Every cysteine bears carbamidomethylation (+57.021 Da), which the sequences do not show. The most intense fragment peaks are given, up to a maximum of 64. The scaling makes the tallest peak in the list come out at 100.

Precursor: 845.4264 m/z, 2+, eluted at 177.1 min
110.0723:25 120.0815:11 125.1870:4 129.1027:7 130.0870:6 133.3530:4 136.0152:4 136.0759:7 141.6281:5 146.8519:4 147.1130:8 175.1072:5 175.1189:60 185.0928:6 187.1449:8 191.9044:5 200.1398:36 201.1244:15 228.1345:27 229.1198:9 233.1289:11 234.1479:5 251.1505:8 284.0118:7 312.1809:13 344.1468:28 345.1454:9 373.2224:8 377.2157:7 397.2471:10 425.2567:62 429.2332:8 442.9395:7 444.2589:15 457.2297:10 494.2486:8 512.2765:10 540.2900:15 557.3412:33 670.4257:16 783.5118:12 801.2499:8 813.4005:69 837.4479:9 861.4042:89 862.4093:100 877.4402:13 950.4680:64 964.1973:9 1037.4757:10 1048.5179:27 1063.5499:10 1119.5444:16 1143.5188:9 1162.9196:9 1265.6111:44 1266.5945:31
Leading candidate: (pyro)-QVTLSDLHCLDLHR 0.99
PTMs: cyclisation to pyroglutamate on the N-terminus; Calculated monoisotopic mass: 1688.8304 Da; Precursor mass error: +4.6 ppm; Matched intensity: 37%; Cleavages seen: 10 of 13; Protein: Kelch domain-containing protein 4 (KLHDC4, Q8TBB5); Position in protein: 457-470; Taxon: Homo sapiens; Observed mass: 1688.838 Da
Peak labels:
- imm. H, 110.0723
- y1, 175.1189
- y2, 312.1809
- y3, 425.2567
- int(LSDL), 429.2332
- b5, 512.2765
- y4, 540.2900
- y6, 813.4005
- b8, 877.4402
- y7, 950.4680
- b9, 1037.4757
- y8, 1063.5499
- y10, 1265.6111

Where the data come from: Source organism: Homo sapiens. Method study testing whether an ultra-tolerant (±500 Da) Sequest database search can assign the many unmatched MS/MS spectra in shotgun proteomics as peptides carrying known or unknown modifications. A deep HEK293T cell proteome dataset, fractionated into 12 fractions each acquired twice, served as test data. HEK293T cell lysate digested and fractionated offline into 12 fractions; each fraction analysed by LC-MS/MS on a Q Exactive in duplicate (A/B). Sample conditions: strain: HEK293T; material: cells; method: Q Exactive, data-dependent MS/MS. Digestion: trypsin. How were the ions fragmented? By HCD.